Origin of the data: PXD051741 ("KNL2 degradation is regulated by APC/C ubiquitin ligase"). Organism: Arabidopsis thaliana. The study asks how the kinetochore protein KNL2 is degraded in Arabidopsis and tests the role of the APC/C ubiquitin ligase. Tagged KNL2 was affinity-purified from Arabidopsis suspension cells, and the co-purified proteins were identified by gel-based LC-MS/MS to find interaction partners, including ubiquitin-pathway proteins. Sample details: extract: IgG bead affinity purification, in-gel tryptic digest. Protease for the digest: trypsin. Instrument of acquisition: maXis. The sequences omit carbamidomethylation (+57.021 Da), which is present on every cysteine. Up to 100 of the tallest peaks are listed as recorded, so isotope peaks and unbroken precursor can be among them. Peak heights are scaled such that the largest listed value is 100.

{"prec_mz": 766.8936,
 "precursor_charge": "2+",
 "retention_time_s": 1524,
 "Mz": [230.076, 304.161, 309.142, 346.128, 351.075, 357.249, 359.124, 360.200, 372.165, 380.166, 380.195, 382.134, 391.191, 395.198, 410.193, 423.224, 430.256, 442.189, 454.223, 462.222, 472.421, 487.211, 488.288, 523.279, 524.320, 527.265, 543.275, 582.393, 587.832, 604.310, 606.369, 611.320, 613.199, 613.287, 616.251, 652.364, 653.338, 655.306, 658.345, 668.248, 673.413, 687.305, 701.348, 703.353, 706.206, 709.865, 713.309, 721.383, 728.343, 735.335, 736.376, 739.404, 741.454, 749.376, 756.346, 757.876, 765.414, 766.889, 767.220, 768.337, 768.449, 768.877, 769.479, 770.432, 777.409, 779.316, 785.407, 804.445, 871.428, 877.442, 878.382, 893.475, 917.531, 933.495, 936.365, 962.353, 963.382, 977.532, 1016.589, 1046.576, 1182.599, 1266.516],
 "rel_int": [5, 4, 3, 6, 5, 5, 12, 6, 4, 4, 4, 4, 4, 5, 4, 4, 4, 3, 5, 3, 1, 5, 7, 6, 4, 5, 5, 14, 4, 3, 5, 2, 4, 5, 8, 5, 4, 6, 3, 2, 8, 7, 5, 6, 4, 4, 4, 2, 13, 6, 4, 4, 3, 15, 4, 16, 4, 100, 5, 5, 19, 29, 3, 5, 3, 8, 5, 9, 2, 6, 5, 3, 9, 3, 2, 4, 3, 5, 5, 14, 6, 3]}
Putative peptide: NDEKELMGKPLMK
Est. probability: 0.99
Chemical formula: C65H113N17O21S2
Calculated monoisotopic mass: 1531.7738 Da
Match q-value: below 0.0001
Source protein: Elongation factor 2 (LOS1, Q9ASR1)
Residues whose order the peaks leave open: G8-K9, P10-K13
Fragment assignments: 230.076 b2 | 359.124 b3 | 487.211 b4 | 488.288 y4 | 587.832 y10^2 | 616.251 b5 | 652.364 y11^2 | 673.413 y6 | 701.348 y12-17^2 | 709.865 y12^2 | 757.876 parent-18^2 | 766.889 parent^2 | 804.445 y7 | 917.531 y8 | 1046.576 y9